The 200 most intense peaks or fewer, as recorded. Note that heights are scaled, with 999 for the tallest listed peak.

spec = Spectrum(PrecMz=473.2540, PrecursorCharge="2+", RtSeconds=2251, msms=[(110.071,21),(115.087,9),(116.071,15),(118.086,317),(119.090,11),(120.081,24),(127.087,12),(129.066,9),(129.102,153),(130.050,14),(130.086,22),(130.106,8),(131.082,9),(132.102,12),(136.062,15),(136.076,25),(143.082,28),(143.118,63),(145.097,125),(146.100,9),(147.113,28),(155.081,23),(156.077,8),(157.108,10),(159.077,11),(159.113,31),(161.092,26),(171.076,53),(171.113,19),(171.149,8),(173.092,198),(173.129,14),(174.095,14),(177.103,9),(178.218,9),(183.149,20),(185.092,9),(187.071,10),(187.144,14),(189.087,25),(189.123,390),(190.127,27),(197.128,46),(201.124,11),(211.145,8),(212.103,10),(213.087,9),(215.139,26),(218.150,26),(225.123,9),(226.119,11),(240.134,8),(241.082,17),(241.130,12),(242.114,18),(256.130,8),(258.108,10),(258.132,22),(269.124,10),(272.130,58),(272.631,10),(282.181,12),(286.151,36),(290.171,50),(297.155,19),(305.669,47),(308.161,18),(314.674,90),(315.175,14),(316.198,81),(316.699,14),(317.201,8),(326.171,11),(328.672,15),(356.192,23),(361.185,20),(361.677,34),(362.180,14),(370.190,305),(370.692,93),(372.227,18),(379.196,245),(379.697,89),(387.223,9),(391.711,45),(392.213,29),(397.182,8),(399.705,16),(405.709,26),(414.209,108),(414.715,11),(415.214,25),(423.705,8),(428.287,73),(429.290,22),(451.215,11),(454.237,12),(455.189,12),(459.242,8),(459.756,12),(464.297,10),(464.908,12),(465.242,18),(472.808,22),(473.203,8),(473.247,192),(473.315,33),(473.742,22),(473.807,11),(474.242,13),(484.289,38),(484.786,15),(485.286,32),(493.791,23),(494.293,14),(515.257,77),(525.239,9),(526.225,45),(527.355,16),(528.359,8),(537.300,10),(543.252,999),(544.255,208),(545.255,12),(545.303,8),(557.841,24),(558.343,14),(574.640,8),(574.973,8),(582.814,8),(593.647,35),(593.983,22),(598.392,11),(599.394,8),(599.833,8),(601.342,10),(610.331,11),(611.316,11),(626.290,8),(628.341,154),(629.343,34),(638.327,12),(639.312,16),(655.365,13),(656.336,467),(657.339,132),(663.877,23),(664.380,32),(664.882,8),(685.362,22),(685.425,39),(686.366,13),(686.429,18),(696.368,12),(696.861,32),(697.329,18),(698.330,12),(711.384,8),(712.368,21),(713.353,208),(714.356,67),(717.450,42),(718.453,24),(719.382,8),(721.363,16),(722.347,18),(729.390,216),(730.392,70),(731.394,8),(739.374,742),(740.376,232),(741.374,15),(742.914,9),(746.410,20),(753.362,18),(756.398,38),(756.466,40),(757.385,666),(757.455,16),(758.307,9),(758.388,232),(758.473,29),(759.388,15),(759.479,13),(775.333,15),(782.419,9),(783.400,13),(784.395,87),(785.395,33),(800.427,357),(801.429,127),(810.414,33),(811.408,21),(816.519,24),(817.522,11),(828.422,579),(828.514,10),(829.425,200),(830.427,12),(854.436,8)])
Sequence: REQEITAV
Match probability: 0.99
Competing matches: none found
Error: +0.8 ppm
Bond coverage: 6 of 7
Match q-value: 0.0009
Source protein: Ribosome-binding protein 1 (RRBP1, Q9P2E9)
Peak labels: b4 (543.25), b6-H2O (739.37), b6 (757.39), b7 (828.42), b5 (656.34), y2 (189.12), a7 (800.43), y1 (118.09), b6-H2O++ (370.19), b6++ (379.20), b6-H2O iso1 (740.38), b6 iso1 (758.39), a6 (729.39), b4 iso1 (544.26), b7 iso1 (829.43), internal TA (173.09), a5 (628.34), b5 iso1 (657.34), a7 iso1 (801.43), internal TA-CO (145.10), b3 (414.21), b6-H2O++ iso1 (370.69), b6++ iso1 (379.70), a4 (515.26), a6 iso1 (730.39), b4++ (272.13), y3 (290.17), internal IT-H2O (197.13), b4-NH3 (526.23), b2 (286.15), a5 iso1 (629.34), b7-H2O (810.41), y2 iso1 (190.13), b7-H2O++ (405.71), internal IT (215.14), b3 iso1 (415.21), internal TA-H2O (155.08), y2-H2O (171.11), b5-NH3 (639.31), b6-H2O iso2 (741.37), b5++ (328.67), b6 iso2 (759.39), internal IT-CO (187.14), internal TA iso1 (174.10), b5-H2O (638.33), b4 iso2 (545.26), b7 iso2 (830.43), y1 iso1 (119.09), b2-NH3 (269.12), b4++ iso1 (272.63), internal EQ (258.11), internal TA-CO iso1 (146.10), b4-H2O (525.24), b3-NH3 (397.18), a6 iso2 (731.39)
Further peaks fit a co-eluting peptide: STASAVPLAK (2+), giving y1 (147.11), b2 (189.09), y2 (218.15), y4 (428.29), y5 (527.36), y6 (598.39), y7 (685.43), y8 (756.47)

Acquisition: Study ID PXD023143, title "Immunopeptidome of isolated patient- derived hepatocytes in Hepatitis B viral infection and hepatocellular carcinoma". The sample was obtained from Homo sapiens. Sample details: extract: HLA-I bound peptides (immunoprecipitation). Digestion: none; peptides measured without protease treatment. Mass spectrometer Orbitrap Fusion Lumos, fragmentation HCD.